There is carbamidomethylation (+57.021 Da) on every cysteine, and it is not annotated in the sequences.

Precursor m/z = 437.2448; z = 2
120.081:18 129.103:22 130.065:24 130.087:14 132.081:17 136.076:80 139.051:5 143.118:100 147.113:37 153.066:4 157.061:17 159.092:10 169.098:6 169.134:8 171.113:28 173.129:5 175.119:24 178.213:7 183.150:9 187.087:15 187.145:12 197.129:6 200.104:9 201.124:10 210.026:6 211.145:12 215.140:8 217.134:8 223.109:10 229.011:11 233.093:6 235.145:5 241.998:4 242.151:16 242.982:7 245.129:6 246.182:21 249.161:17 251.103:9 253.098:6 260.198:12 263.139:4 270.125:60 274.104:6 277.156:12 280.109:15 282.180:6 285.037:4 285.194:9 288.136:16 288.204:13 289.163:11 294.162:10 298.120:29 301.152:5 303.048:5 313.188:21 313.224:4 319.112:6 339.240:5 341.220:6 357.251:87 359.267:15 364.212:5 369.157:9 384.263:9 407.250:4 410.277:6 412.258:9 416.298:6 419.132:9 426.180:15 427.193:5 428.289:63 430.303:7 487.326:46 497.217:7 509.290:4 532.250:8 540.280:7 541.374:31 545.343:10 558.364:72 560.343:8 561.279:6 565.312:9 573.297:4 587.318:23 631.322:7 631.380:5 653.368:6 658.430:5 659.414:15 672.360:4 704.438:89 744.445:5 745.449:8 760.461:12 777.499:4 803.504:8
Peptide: EWAGALVK [almost certain]
Elemental formula: C41H64N10O11; Monoisotopic mass: 872.4756 Da; Mass error: -0.6 ppm; Intensity explained: 21%; Cleavages seen: 7 of 7; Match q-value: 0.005; Protein: RB1-inducible coiled-coil protein 1 (RB1CC1, Q8TDY2); Observed mass: 872.475 Da
Labelled peaks: y(1)-H2O at 129.103, y(1)-NH3 at 130.087, y(1) at 147.113, imm W at 159.092, y(2) at 246.182, a(2) at 288.136, b(2)-H2O at 298.120, y(3) at 359.267, y(7)-NH3^2 at 364.212, b(3)-H2O at 369.157, b(4)-H2O at 426.180, y(4) at 430.303, y(5) at 487.326, b(5)-H2O at 497.217, y(6) at 558.364, y(7) at 744.445

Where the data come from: Origin (species): Homo sapiens. Sample details: strain: HEK293T; material: cells, anti-FLAG immunoprecipitate (SETD5 gel band); genotype: Flag-SETD5 and OGT overexpression; treatment: Thiamet-G (OGA inhibitor); extract: anti-FLAG immunoprecipitation, in-gel tryptic digest. The proteins were cleaved with trypsin. The peptide ions were fragmented by HCD; the mass spectrometer was Orbitrap Fusion Lumos.